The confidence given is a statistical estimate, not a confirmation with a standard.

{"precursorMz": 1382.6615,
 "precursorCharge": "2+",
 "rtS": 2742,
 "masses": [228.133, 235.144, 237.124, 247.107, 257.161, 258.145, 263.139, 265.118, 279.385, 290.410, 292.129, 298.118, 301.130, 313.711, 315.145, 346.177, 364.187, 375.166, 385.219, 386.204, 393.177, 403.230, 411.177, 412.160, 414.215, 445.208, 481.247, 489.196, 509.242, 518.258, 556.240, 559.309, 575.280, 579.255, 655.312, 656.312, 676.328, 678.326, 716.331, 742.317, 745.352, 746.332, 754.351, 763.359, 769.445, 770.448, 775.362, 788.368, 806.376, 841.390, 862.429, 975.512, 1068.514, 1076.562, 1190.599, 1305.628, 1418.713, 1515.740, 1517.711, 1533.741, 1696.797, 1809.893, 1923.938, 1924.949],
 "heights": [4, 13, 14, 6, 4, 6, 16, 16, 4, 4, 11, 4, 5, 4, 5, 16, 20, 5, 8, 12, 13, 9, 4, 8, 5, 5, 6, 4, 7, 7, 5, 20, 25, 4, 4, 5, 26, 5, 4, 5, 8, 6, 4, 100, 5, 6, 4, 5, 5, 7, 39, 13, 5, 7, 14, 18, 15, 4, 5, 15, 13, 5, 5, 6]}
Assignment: VYTYQWNLYDLDNTLVSTGDQQK (99%)
Mods: none | Molecular formula: C124H182N30O42 | Theoretical neutral mass: 2763.3028 Da | Mass error: +2.0 ppm | Explained intensity: 82% | Bonds covered: 18 of 22 | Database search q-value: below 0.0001 | Observed mass: 2763.308 Da | Residues whose order the peaks leave open: V1-Y2, Y4-Q5, Q21-K23
Fragment ions: 403.230 -> y3 | 518.258 -> y4 | 575.280 -> y5 | 676.328 -> y6 | 763.359 -> y7 | 862.429 -> y8 | 975.512 -> y9 | 1076.562 -> y10 | 1190.599 -> y11 | 1305.628 -> y12 | 1418.713 -> y13 | 1533.741 -> y14 | 1696.797 -> y15 | 1809.893 -> y16 | 1923.938 -> y17 | 263.139 -> b2 | 364.187 -> b3 | 655.312 -> b5 | 841.390 -> b6 | 1068.514 -> b8 | 257.161 -> y2-H2O | 258.145 -> y2-NH3 | 385.219 -> y3-H2O | 386.204 -> y3-NH3 | 745.352 -> y7-H2O | 746.332 -> y7-NH3 | 1515.740 -> y14-H2O | 346.177 -> b3-H2O | 509.242 -> b4-H2O | 235.144 -> a2 | 228.133 -> int NL | 237.124 -> int YT-CO | 247.107 -> int YT-H2O | 265.118 -> int YT | 292.129 -> int YQ | 301.130 -> int WN | 315.145 -> int QW | 375.166 -> int TYQ-H2O | 393.177 -> int TYQ | 414.215 -> int WNL | 556.240 -> int YTYQ | 579.255 -> int TYQW | 1924.949 -> y17 iso1

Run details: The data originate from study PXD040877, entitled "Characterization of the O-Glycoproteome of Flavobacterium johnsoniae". Sampled organism(s): Flavobacterium johnsoniae UW101. Conditions of this sample: strain: UW101; extract: SDS-PAGE gel bands, trypsin digest. Cleaved with trypsin. Instrument for these spectra: Orbitrap Fusion Lumos.